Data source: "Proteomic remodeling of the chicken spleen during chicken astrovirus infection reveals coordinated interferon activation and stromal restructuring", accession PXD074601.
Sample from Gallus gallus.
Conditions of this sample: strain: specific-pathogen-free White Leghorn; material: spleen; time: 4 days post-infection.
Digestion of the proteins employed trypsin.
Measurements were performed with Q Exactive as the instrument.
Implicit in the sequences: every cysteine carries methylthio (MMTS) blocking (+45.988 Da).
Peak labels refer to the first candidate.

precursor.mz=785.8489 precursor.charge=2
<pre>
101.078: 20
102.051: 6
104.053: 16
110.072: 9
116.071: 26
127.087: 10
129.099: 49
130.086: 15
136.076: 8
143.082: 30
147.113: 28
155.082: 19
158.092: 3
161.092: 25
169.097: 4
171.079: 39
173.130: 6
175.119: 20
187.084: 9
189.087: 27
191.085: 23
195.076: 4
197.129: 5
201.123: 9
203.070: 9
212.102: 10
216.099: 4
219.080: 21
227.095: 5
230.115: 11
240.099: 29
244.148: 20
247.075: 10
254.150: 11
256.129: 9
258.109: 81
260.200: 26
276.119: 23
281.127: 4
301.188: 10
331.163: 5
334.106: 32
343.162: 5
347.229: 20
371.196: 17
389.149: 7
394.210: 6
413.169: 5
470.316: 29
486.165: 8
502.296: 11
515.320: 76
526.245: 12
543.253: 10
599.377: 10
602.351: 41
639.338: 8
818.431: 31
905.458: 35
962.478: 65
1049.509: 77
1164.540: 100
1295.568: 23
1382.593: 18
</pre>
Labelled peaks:
imm(M)	104.053
y1-NH3+	130.086
y1+	147.113
a2+	161.092
int(PA)	169.097
b2-H2O+	171.079
int(SL-CO)	173.130
b2+	189.087
int(SM-CO)	191.085
int(SL)	201.123
int(SM)	219.080
int(MD)	247.075
int(SPA)	256.129
b3-H2O+	258.109
y2+	260.200
b3+	276.119
int(SMD)	334.106
int(SPAS)	343.162
y3+	347.229
b4-H2O+	389.149
y5+	515.320
y6+	602.351
y8+	818.431
y9+	905.458
y10+	962.478
y11+	1049.509
y12+	1164.540
y13+	1295.568
Candidate sequences:
#1 STSMDSGSSESPASLK, 0.99
Formula: C61H103N17O29S
Monoisotopic mass: 1569.6828 Da
Explained intensity: 65%
Bond coverage: 12 of 15
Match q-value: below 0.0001
Taxon: Gallus gallus
Neutral mass: 1569.683 Da